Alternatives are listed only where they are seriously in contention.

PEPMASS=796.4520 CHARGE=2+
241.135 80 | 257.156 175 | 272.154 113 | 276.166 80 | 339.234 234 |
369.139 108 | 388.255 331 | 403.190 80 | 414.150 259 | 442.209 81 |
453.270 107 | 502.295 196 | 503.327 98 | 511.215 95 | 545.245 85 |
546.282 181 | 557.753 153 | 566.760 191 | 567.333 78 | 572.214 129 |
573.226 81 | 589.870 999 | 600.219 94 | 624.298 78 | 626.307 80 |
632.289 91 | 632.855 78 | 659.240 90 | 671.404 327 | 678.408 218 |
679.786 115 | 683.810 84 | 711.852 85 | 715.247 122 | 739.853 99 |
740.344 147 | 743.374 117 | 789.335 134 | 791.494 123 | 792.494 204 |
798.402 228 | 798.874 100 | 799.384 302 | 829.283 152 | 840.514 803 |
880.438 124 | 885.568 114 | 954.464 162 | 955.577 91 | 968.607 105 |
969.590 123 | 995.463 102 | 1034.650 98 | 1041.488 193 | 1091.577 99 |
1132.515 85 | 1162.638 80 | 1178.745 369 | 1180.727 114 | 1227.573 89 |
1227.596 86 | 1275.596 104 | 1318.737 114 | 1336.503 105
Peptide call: SYYPLKPEIILQK, confident
PTMs: none
Chemical formula: C77H122N16O20
Error: -8.0 ppm
Share of listed intensity explained: 42%
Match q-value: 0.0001
Assigned peaks:
241.135 80 ? | 257.156 175 y(2)-H2O | 272.154 113 ? | 276.166 80 ? | 339.234 234 int(PLK) |
369.139 108 ? | 388.255 331 y(3) | 403.190 80 ? | 414.150 259 ? | 442.209 81 ? |
453.270 107 int(PEII) | 502.295 196 int(YPLK) | 503.327 98 ? | 511.215 95 b(4) | 545.245 85 ? |
546.282 181 b(9)^2 | 557.753 153 ? | 566.760 191 ? | 567.333 78 ? | 572.214 129 ? |
573.226 81 ? | 589.870 999 y(10)^2 | 600.219 94 ? | 624.298 78 b(5) | 626.307 80 ? |
632.289 91 ? | 632.855 78 ? | 659.240 90 ? | 671.404 327 y(11)^2 | 678.408 218 int(PLKPEI) |
679.786 115 ? | 683.810 84 ? | 711.852 85 ? | 715.247 122 ? | 739.853 99 ? |
740.344 147 ? | 743.374 117 ? | 789.335 134 ? | 791.494 123 ? | 792.494 204 ? |
798.402 228 ? | 798.874 100 ? | 799.384 302 ? | 829.283 152 ? | 840.514 803 y(7) |
880.438 124 ? | 885.568 114 ? | 954.464 162 ? | 955.577 91 ? | 968.607 105 y(8) |
969.590 123 ? | 995.463 102 ? | 1034.650 98 ? | 1041.488 193 ? | 1091.577 99 b(9) |
1132.515 85 ? | 1162.638 80 ? | 1178.745 369 y(10) | 1180.727 114 ? | 1227.573 89 ? |
1227.596 86 ? | 1275.596 104 ? | 1318.737 114 ? | 1336.503 105 ?

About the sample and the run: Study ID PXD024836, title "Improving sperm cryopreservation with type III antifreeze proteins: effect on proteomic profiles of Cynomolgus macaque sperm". Experimental condition: organism: Macaca fascicularis; material: sperm. Protease used: trypsin. Acquired on timsTOF Pro.